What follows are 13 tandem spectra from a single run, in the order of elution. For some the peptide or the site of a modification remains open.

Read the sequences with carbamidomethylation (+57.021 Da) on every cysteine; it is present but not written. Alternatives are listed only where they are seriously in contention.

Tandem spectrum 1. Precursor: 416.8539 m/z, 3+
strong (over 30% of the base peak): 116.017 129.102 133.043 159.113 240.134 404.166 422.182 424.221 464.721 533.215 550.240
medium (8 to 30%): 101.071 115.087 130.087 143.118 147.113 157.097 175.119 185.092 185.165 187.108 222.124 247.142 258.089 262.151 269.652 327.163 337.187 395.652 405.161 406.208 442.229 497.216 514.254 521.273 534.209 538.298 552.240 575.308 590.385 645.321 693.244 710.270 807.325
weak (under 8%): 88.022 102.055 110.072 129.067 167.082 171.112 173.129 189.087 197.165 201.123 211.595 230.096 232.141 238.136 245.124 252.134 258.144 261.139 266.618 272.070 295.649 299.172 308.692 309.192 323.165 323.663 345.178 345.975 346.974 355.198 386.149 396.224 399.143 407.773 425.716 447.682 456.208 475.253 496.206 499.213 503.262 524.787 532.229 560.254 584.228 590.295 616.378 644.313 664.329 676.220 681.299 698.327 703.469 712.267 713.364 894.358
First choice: EKPSPCQCSR
Est. probability: 0.99
Elemental formula: C48H81N17O18S2; Matched intensity: 51%; Bond coverage: 9 of 9; Organism: Homo sapiens; Neutral mass: 1247.540 Da; Termini: one end was not made by the enzyme
Annotated peaks: 101.07 immonium Q | 102.06 a1 | 133.04 immonium C(cam) | 157.10 internal-PS-28 | 167.08 internal-PS-18 | 175.12 y1 | 185.09 internal-PS | 211.60 y3^2 | 230.10 internal-PC-28 | 240.13 b2-18 | 245.12 y2-17 | 258.09 internal-PC | 258.14 b2 | 261.14 b5-18^2 | 262.15 y2 | 266.62 y4-18^2 | 337.19 b3-18 | 355.20 b3 | 386.15 internal-PCQ | 395.65 y6-17^2 | 404.17 y6^2 | 405.16 y3-17 | 422.18 y3 | 424.22 b4-18 | 442.23 b4 | 447.68 y7^2 | 496.21 y8^2 | 521.27 b5-18 | 532.23 y4-18 | 533.22 y4-17 | 550.24 y4 | 560.25 y9^2 | 681.30 b6-18 | 693.24 y5-17 | 710.27 y5 | 807.33 y6 | 894.36 y7

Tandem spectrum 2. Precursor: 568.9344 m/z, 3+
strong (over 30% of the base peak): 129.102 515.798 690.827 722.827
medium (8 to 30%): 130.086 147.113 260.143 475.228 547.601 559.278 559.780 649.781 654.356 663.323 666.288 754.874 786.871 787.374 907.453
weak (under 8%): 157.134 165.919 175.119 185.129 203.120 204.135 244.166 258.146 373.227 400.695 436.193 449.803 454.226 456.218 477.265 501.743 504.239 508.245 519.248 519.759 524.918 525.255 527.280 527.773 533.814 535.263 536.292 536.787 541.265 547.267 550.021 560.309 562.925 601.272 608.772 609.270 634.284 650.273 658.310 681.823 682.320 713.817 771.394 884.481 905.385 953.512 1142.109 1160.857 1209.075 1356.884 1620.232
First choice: MKIDNM(ox)REEHQEK isolated at M+1
Est. probability: 0.98
Elemental formula: C68H114N22O25S2; Matched intensity: 56%; Bond coverage: 5 of 12; Neutral mass: 1703.781 Da (M+1 peak)
Annotated peaks: 129.10 y1-18 | 130.09 y1-17 | 147.11 y1 | 258.15 y2-18 | 260.14 b2 | 373.23 b3 | 524.92 y12^3 | 525.26 y12^3 13C | 547.27 precursor-64^3 | 547.60 precursor-64^3 13C | 562.93 precursor-17^3 | 608.77 y9^2 | 609.27 y9^2 13C | 634.28 y10-64^2 | 666.29 y10^2 | 690.83 y11-64^2 | 713.82 y11-18^2 | 722.83 y11^2 | 754.87 y12-64^2 | 786.87 y12^2 | 787.37 y12^2 13C

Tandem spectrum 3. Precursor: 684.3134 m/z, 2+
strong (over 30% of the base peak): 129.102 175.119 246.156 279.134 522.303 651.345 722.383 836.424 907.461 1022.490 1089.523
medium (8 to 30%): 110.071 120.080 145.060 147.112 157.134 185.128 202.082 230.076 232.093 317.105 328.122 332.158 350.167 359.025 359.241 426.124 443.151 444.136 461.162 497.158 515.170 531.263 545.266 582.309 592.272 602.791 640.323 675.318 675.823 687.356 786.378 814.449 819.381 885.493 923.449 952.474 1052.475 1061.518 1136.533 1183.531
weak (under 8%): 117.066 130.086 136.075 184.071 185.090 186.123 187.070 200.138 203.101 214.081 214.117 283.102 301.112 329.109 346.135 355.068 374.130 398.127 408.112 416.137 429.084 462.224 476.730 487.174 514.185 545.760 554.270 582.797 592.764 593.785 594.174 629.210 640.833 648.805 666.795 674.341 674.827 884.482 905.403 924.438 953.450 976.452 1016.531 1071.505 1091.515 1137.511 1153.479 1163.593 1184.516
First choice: unidentified
Neutral mass: 1366.612 Da

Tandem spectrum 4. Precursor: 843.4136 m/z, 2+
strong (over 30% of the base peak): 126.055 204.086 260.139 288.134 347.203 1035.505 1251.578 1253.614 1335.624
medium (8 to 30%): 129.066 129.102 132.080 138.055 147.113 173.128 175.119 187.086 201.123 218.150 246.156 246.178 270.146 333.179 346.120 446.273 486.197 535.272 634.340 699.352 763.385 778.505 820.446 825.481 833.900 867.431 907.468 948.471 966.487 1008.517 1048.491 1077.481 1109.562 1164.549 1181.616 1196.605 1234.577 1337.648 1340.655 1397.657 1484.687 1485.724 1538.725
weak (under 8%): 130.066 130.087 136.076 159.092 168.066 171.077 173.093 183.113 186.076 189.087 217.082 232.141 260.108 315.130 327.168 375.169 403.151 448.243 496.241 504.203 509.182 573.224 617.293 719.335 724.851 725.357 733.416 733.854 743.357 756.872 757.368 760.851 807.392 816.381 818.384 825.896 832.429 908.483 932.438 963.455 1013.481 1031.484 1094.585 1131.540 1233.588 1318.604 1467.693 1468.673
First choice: ATDDTSKVNSGLYDAK isolated at M+1
Est. probability: 0.90
Elemental formula: C70H113N19O29; Matched intensity: 23%; Bond coverage: 13 of 15; Neutral mass: 1684.813 Da (M+1 peak)
Annotated peaks: 129.10 y1-18 | 130.09 y1-17 | 136.08 immonium Y | 147.11 y1 | 173.09 b2 | 201.12 y2-17 | 218.15 y2 | 333.18 y3 | 403.15 b4 | 496.24 y4 | 504.20 b5 | 573.22 b6-18 | 699.35 y13^2 | 719.34 b7 | 756.87 y14^2 | 757.37 y14^2 13C | 760.85 b15-18^2 | 807.39 y15^2 | 818.38 b8 | 833.90 precursor-18^2 | 867.43 y8 | 932.44 b9 | 948.47 y9-18 | 966.49 y9 | 1094.59 y10 | 1181.62 y11 | 1335.62 b13-17 | 1467.69 b14 | 1538.73 b15

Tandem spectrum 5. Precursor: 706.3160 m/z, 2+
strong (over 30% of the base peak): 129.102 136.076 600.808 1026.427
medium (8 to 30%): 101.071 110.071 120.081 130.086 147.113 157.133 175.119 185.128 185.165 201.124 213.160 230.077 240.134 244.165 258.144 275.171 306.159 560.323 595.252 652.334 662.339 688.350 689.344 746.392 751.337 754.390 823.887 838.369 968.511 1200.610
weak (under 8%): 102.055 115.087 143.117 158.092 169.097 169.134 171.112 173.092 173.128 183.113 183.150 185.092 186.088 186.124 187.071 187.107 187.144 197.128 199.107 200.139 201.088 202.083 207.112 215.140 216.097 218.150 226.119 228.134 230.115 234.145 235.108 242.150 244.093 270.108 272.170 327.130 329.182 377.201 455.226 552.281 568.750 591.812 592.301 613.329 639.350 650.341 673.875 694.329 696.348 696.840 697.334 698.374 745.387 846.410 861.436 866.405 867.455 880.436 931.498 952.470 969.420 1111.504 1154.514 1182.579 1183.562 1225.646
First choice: unidentified
Neutral mass: 1410.617 Da

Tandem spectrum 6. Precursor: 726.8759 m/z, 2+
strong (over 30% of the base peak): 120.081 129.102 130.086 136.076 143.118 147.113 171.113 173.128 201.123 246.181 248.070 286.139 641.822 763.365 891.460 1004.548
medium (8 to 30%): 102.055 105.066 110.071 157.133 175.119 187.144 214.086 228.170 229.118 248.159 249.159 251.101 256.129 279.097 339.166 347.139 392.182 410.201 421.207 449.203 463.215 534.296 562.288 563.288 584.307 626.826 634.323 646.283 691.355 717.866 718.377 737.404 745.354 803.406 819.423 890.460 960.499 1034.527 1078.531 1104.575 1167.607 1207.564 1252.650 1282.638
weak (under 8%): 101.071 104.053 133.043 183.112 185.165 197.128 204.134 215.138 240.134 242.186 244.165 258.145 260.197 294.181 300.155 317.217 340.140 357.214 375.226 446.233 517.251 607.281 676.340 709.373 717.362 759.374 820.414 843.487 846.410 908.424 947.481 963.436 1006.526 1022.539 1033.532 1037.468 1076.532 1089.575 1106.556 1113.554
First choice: no confident match
Neutral mass: 1451.737 Da

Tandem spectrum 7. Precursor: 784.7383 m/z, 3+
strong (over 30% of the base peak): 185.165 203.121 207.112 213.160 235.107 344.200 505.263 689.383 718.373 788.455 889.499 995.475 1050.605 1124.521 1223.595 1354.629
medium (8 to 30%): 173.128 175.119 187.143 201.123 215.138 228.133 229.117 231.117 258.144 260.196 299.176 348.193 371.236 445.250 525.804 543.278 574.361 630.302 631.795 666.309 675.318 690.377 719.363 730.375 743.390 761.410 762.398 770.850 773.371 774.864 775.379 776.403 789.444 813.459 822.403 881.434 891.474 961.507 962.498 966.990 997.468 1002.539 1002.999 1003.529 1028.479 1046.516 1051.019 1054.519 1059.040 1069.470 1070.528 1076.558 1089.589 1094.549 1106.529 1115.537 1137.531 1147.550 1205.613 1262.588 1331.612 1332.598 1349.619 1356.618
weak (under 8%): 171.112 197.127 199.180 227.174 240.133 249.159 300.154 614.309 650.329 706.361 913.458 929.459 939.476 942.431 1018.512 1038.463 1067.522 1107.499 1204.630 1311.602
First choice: YALADKVEAGEDSITVDGKEIK isolated at M+1
Est. probability: 0.99
Elemental formula: C102H167N25O38; Matched intensity: 31%; Bond coverage: 15 of 21; Neutral mass: 2351.193 Da (M+1 peak)
Annotated peaks: 207.11 a2 | 235.11 b2 | 260.20 y2 | 300.15 internal-LAD | 348.19 b3 | 371.24 y3-18 | 445.25 y8^2 | 574.36 y5 | 631.80 b12^2 | 666.31 b13-18^2 | 675.32 b13^2 | 689.38 y6 | 761.41 b7 | 773.37 b15-18^2 | 788.46 y7 | 889.50 y8 | 961.51 b9 | 966.99 y18^2 | 1018.51 b10 | 1046.52 b20^2 | 1059.04 y20^2 | 1094.55 y21^2 | 1147.55 b11 | 1204.63 y11 | 1262.59 b12 | 1331.61 b13-18 | 1332.60 b13-17 | 1349.62 b13

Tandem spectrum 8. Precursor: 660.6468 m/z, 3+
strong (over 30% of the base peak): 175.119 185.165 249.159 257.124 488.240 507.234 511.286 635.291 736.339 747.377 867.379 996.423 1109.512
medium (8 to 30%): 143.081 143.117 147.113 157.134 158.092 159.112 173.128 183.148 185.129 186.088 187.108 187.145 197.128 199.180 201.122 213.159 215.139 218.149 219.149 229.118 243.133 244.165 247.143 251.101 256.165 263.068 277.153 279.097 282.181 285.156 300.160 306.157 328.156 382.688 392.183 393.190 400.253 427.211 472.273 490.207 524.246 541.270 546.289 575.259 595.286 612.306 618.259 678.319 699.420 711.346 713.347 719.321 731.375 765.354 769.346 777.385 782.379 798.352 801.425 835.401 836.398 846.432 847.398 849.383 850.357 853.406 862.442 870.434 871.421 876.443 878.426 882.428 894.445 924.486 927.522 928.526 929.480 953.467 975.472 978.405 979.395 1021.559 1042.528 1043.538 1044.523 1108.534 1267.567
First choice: not identified
Neutral mass: 1978.919 Da

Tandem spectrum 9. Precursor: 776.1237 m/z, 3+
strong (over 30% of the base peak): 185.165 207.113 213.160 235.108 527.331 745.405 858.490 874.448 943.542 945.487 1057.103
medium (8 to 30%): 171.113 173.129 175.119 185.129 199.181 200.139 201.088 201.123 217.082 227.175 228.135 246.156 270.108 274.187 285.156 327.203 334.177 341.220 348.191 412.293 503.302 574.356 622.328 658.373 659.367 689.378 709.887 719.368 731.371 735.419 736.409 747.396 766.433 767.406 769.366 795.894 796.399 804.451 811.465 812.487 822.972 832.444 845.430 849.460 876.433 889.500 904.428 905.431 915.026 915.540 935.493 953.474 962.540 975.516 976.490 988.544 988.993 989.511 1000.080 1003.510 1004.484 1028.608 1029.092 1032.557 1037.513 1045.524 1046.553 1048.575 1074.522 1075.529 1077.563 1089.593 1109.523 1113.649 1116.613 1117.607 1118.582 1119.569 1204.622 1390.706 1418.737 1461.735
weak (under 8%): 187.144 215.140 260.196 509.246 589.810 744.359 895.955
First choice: VLGGLGIAILSTNKGVITDKEAR isolated at M+1
Est. probability: 0.99
Elemental formula: C102H181N29O32; Matched intensity: 34%; Bond coverage: 16 of 22; Neutral mass: 2325.349 Da (M+1 peak)
Annotated peaks: 175.12 y1 | 185.17 a2 | 213.16 b2 | 228.14 internal-LGG | 246.16 y2 | 285.16 internal-GGLG | 327.20 b4 | 341.22 internal-LGGL | 503.30 y4 | 709.89 y13^2 | 719.37 y6 | 766.43 y14^2 | 822.97 y15^2 | 832.44 y7 | 858.49 y16^2 | 915.03 y17^2 | 943.54 y18^2 | 988.54 y9 | 1000.08 y19^2 | 1028.61 y20^2 | 1048.58 y21-17^2 | 1057.10 y21^2 | 1113.65 y22^2

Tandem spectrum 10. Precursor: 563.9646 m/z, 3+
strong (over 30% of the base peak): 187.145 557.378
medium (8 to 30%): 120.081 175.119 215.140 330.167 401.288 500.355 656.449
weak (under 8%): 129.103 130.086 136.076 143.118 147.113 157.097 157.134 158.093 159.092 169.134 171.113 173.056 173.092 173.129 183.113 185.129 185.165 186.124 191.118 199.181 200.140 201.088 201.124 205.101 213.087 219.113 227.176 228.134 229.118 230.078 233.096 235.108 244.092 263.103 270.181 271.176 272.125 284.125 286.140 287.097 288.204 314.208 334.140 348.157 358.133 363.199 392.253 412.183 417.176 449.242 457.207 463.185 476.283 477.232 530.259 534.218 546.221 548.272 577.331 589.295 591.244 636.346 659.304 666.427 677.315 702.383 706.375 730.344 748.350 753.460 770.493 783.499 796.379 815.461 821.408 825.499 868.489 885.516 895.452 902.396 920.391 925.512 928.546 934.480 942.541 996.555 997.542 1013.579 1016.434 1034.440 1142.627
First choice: NIIGDLELDETLTSR isolated at M+1
Est. probability: 0.85
Other contenders: other [0.15]
Elemental formula: C71H121N19O28; Matched intensity: 8%; Bond coverage: 8 of 14; Neutral mass: 1688.872 Da (M+1 peak)
Annotated peaks: 158.09 y1-17 | 175.12 y1 | 200.14 a2 | 228.13 b2 | 363.20 y3 | 476.28 y4 | 577.33 y5 | 706.38 y6 | 821.41 y7 | 868.49 b8 | 934.48 y8

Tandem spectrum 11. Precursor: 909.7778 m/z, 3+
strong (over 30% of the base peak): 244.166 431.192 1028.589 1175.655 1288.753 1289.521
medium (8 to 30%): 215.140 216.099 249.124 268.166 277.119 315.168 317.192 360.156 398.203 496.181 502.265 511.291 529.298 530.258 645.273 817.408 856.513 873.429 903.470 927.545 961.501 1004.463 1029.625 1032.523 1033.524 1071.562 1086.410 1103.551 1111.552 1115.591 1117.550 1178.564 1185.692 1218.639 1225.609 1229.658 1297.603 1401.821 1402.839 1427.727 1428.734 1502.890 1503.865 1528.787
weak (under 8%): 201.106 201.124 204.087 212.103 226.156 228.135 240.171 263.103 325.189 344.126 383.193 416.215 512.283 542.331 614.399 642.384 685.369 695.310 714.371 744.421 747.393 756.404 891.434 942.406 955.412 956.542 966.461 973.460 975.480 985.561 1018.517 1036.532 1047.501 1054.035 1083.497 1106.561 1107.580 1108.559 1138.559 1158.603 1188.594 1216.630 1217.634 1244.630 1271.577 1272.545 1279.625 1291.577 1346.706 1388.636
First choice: FEPMDANGEELFKFDSEVVGGAIPK isolated at M+1
Est. probability: 0.99
Elemental formula: C123H184N28O40S; Matched intensity: 16%; Bond coverage: 10 of 24; Neutral mass: 2726.312 Da (M+1 peak)
Annotated peaks: 226.16 y2-18 | 244.17 y2 | 249.12 a2 | 277.12 b2 | 542.33 y6 | 817.41 y23^3 | 956.54 y10 | 961.50 y18^2 | 1018.52 y19^2 | 1054.04 y20^2 | 1071.56 y11 | 1111.55 y21^2 | 1218.64 y12 | 1225.61 y23^2

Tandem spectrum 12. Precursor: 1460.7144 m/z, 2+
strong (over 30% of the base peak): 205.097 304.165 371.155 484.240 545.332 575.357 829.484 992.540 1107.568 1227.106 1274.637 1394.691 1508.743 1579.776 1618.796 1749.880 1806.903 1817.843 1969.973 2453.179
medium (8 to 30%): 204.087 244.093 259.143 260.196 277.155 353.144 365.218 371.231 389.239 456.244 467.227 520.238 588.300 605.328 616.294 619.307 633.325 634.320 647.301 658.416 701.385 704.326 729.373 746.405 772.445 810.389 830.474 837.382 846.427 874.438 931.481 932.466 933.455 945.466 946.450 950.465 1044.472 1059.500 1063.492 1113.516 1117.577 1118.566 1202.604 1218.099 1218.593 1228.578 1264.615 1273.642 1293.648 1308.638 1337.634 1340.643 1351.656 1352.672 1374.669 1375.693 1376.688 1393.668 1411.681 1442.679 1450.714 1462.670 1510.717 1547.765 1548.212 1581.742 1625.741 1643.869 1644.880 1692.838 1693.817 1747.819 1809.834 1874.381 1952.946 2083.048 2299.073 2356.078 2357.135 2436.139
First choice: GFVYPGSEIYGGLANTWDYGNLGVELK isolated at M+1
Est. probability: 0.99
Elemental formula: C136H195N31O41; Matched intensity: 57%; Bond coverage: 20 of 26; Neutral mass: 2919.414 Da (M+1 peak)
Annotated peaks: 205.10 b2 | 260.20 y2 | 277.16 internal-IY | 304.17 b3 | 371.16 internal-PGSE | 371.23 y3-18 | 389.24 y3 | 467.23 b4 | 484.24 internal-PGSEI | 545.33 y5 | 647.30 internal-PGSEIY | 658.42 y6 | 772.45 y7 | 829.48 y8 | 837.38 b8 | 932.47 b9-18 | 950.47 b9 | 992.54 y9 | 1107.57 y10 | 1113.52 b10 | 1218.10 y23-18^2 | 1218.59 y23-17^2 | 1227.11 y23^2 | 1293.65 y11 | 1308.64 y24^2 | 1340.64 b13 | 1376.69 y12-18 | 1393.67 b14-18 | 1394.69 y12 | 1411.68 b14 | 1508.74 y13 | 1579.78 y14 | 1692.84 y15 | 1749.88 y16 | 1806.90 y17 | 1952.95 y18-17 | 1969.97 y18 | 2083.05 y19 | 2436.14 y23-17 | 2453.18 y23

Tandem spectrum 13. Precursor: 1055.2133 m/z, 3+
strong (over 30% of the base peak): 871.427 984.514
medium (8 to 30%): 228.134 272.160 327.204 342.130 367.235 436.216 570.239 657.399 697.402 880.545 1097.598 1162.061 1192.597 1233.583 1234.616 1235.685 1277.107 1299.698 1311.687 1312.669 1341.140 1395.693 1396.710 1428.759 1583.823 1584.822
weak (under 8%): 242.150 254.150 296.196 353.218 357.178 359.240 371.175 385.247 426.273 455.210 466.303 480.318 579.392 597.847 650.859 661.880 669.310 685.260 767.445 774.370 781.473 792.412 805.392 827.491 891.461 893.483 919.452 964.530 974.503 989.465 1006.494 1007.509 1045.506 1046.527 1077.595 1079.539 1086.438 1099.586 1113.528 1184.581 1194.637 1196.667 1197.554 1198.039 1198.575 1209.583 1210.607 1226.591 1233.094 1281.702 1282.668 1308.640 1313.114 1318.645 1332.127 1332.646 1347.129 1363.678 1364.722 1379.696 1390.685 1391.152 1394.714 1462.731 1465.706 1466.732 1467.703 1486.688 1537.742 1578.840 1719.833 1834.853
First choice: LGIPVVAMVDTNADPDEIDVIIPANDDAIR isolated at M+2
Est. probability: 0.90
Elemental formula: C137H225N35O48S; Matched intensity: 37%; Bond coverage: 13 of 29; Neutral mass: 3162.618 Da (M+2 peak)
Annotated peaks: 296.20 internal-PVV | 342.13 internal-PDE | 359.24 y3 | 367.24 internal-GIPV | 436.22 y8^2 | 480.32 b5 | 570.24 internal-PDEID | 579.39 b6 | 669.31 internal-PDEIDV | 774.37 y7 | 781.47 b8 | 871.43 y8 | 880.55 b9 | 984.51 y9 | 1097.60 y10 | 1196.67 y11 | 1281.70 b13 | 1311.69 y12 | 1332.65 y25-18^2 | 1379.70 b14-17 | 1396.71 b14 | 1719.83 b17-18

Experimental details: Proteins were proteolysed with trypsin.